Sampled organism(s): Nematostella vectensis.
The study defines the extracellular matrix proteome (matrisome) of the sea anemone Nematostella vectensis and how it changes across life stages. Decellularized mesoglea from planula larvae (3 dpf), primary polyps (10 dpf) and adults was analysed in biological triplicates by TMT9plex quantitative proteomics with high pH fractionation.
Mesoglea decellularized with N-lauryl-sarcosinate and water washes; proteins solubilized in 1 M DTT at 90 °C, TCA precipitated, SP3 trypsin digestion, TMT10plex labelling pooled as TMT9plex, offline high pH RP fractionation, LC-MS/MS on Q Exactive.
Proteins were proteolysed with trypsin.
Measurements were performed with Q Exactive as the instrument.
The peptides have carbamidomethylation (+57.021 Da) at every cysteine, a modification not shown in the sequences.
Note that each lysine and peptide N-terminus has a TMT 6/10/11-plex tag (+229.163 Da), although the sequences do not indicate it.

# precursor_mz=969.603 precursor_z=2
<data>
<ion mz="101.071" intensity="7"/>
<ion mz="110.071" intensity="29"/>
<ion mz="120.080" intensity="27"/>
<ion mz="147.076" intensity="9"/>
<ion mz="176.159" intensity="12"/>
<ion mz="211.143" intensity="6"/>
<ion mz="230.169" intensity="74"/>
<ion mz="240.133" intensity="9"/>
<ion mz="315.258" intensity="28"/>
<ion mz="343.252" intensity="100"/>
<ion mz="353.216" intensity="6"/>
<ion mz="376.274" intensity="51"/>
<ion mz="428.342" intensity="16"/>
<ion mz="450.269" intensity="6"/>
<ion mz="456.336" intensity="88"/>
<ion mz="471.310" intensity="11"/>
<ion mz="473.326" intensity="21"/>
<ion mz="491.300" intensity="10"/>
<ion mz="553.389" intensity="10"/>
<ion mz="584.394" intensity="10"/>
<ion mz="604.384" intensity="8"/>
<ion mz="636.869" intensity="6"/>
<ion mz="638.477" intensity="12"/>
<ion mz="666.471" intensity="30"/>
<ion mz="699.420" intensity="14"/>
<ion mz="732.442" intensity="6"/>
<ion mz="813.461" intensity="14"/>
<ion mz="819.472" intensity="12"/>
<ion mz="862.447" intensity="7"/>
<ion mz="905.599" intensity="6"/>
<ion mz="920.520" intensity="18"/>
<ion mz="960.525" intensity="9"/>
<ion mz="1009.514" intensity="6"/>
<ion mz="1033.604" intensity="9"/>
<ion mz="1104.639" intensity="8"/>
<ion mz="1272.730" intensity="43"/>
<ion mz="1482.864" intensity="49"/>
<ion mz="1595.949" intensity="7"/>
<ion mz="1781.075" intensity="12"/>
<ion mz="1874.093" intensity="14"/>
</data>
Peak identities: 376.27 y1, 491.30 y2, 604.38 y3, 732.44 y4, 819.47 y5, 920.52 y6, 1033.60 y7, 1104.64 y8, 1272.73 y10, 636.87 y10(2+), 1482.86 y12, 1595.95 y13, 343.25 b1, 456.34 b2, 553.39 b3, 666.47 b4, 905.60 b7, 315.26 a1, 428.34 a2, 638.48 a4, 211.14 internal LP, 240.13 internal PAA, 353.22 internal LPAA, 450.27 internal PLPAA, 101.07 immonium Q, 230.17 intact tag
Best candidate: LLPLPAAITSQLDK [99%]
Modified residues: only the fixed ones | Formula: C84[13C]8H158N18[15N]2O24 | Cleavages seen: 12 of 13 | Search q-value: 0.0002 | Species: Nematostella vectensis | Order taken from the database: P5-A6